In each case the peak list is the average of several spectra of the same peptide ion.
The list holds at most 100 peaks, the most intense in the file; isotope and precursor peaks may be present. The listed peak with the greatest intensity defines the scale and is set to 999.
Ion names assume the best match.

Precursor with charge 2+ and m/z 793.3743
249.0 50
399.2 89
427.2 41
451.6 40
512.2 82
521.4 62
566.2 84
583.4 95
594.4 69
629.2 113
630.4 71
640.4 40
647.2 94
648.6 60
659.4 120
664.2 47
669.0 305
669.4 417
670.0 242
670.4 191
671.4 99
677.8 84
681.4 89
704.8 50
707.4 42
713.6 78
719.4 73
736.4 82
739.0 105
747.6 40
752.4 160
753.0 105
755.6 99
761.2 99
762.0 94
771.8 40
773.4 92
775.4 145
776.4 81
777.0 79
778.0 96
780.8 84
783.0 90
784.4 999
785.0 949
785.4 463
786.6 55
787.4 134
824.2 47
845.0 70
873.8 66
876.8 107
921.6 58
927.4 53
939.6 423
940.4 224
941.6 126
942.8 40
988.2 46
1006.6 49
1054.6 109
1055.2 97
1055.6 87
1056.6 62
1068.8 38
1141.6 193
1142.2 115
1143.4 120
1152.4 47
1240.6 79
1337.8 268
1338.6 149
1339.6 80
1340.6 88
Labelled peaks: 521.4 -> y5 | 755.6 -> y7 | 939.6 -> y9 | 1054.6 -> y10 | 1141.6 -> y11 | 1240.6 -> y12 | 1337.8 -> y13 | 669.4 -> y13 2+ | 249.0 -> b2 | 647.2 -> b6 | 1152.4 -> b11 | 921.6 -> y9-H2O | 427.2 -> b4-H2O | 629.2 -> b6-H2O | 784.4 -> prec-H2O 2+ | 940.4 -> y9 isotope
Likeliest peptide: M[+15.9949]TPVSDPSSFSSLSK (99%)
Explained intensity: 34%
Bond coverage: 8 of 14
Order not fixed by the main ion series: M1-T2, P7-S8, S9-F10, S12-K15

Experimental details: The sample derives from Danio rerio. Fragmentation was carried out by CID. Fragments were measured at unit resolution, so match them within 0.5 m/z.